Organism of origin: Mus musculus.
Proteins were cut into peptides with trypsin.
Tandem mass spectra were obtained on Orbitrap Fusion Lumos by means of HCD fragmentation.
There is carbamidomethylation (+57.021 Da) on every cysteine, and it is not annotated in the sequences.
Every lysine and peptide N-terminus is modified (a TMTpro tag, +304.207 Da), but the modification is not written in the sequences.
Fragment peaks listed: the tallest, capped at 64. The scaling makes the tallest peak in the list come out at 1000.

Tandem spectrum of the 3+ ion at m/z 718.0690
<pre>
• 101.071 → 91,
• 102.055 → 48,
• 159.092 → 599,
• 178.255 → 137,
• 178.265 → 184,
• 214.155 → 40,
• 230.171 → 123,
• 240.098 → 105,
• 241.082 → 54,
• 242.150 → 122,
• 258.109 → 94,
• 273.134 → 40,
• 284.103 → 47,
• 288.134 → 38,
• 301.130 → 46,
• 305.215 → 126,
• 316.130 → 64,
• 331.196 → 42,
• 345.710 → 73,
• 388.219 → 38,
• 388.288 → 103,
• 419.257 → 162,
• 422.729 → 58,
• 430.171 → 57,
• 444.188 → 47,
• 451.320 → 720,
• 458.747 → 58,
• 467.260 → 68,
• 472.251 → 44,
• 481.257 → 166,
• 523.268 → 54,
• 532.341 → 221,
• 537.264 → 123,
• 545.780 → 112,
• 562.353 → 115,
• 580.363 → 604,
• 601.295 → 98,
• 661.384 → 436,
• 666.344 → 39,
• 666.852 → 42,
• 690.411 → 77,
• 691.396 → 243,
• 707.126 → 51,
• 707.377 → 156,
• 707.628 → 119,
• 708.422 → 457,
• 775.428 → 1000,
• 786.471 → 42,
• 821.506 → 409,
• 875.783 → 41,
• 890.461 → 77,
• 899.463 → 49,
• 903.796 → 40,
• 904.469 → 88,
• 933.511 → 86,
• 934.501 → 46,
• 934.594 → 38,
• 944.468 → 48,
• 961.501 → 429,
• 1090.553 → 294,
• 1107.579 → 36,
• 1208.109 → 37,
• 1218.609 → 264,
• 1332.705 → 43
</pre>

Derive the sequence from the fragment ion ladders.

The precursor ion at m/z 718.0690 carries charge 3+, so its neutral mass is 2151.185 Da.

y ladder (C-terminus first), start = water + proton (19.018):
y1 451.320: +432.302 = K(+304.21)
y2 580.363: +129.043 = E
y3 708.422: +128.059 = Q
y4 821.506: +113.084 = L/I
y5 934.594: +113.088 = L/I
Last y -> MH+ (whole peptide): 1217.60 = residues not identified by this step

b series (read from the N-terminus; start 1.007, a proton):
b1 419.257: +418.250 = N with the terminal +304.21
b2 532.341: +113.084 = L/I
b3 661.384: +129.043 = E
b4 775.428: +114.044 = N
b5 961.501: +186.073 = W
b6 1090.553: +129.052 = E
b7 1218.609: +128.056 = Q

The match is the peptide NLENWEQILQEK. Its calculated mass is 2151.182 Da. The ladders do not distinguish L from I.

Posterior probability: 99%
Ion assignments: 101.071 = immonium Q; 102.055 = immonium E; 159.092 = immonium W; 214.155 = int. QI-CO; 240.098 = int. EQ-H2O; 242.150 = int. QI; 258.109 = int. EQ; 273.134 = int. NW-CO; 288.134 = int. WE-CO; 301.130 = int. NW; 305.215 = cleaved tag; 316.130 = int. WE; 345.710 = y3-H2O++; 419.257 = b1+; 430.171 = int. ENW; 444.188 = int. WEQ; 451.320 = y1+; 532.341 = b2+; 562.353 = y2-H2O+; 580.363 = y2+; 661.384 = b3+; 690.411 = y3-H2O+; 691.396 = y3-NH3+; 708.422 = y3+; 775.428 = b4+; 821.506 = y4+; 933.511 = a5+; 934.594 = y5+; 961.501 = b5+; 1090.553 = b6+; 1218.609 = b7+